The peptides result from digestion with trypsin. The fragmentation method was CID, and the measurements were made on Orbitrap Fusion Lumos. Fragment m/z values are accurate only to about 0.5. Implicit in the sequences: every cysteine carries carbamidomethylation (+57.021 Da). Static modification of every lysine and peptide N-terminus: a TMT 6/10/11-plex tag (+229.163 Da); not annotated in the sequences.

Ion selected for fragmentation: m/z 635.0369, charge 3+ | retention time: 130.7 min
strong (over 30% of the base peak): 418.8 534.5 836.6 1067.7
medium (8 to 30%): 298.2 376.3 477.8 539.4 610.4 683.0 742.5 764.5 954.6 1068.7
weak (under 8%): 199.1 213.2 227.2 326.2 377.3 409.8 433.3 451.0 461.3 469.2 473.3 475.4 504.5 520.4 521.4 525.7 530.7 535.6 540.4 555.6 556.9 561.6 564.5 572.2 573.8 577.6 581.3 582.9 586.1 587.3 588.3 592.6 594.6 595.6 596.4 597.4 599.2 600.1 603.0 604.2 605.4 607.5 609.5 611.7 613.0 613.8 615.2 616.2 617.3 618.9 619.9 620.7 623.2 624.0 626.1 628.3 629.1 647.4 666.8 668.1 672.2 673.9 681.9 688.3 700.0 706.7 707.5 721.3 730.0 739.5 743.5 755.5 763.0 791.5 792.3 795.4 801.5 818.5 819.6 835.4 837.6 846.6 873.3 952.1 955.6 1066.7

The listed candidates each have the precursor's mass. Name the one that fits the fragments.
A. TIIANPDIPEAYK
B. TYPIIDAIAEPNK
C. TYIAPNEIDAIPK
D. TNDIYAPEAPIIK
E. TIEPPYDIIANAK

Select A (TIIANPDIPEAYK). b and y ions matched to peaks: 15 for A, 4 for B, 6 for C, 7 for D and 5 for E.

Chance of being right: 99%
Peak assignments: 418.8 is y5++; 1067.7 is b8; 836.6 is y5; 534.5 is b8++; 539.4 is y2; 683.0 is b11++; 477.8 is b7++; 376.3 is y1; 742.5 is b5; 954.6 is b7; 610.4 is y3; 764.5 is b12++; 1068.7 is b8 M+1; 837.6 is y5 M+1; 581.3 is y8++; 475.4 is y6++; 739.5 is y4; 582.9 is b9++; 955.6 is b7 M+1; 540.4 is y2 M+1; 743.5 is b5 M+1; 377.3 is y1 M+1